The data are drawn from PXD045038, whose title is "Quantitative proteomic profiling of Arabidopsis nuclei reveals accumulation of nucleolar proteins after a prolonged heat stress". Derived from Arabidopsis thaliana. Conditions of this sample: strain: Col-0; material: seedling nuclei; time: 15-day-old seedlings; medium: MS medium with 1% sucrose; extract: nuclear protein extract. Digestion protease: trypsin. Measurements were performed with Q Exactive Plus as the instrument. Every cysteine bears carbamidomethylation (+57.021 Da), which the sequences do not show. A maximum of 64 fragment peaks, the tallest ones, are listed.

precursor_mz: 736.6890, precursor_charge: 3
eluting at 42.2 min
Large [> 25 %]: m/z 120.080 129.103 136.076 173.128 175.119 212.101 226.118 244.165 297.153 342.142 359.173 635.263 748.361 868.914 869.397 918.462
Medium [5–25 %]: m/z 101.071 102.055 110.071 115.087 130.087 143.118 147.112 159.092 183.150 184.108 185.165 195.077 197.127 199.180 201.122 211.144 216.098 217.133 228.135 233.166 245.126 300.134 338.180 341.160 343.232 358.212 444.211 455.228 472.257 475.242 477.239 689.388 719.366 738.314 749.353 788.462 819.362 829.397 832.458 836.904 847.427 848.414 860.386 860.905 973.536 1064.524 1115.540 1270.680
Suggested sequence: NPFLPQAFNNM(ox)AVICHYR (almost certain)
Elemental formula: C99H146N28O26S2
Calculated mass: 2207.0404 Da
Intensity explained: 57%
Backbone bonds with an ion: 9 of 17
Protein's organism: Arabidopsis thaliana
Neutral mass: 2207.045 Da
What each peak is: Imm-Q 101.071, Imm-H 110.071, Imm-F 120.080, Imm-Y 136.076, y(1) 175.119, internal LP-CO 183.150, a(2) 184.108, b(2)-NH3 195.077, internal LP 211.144, b(2) 212.101, internal PQ 226.118, y(2) 338.180, b(3)-H2O 341.160, b(3)-NH3 342.142, internal PFL 358.212, b(3) 359.173, b(4)-NH3 455.228, b(4) 472.257, y(3) 475.242, y(5) 748.361, y(14)-CH4SO 2+ 836.904, y(6) 847.427, y(14)-NH3 2+ 860.386, y(14) 2+ 868.914, y(7) 918.462, y(9)-CH4SO 1115.540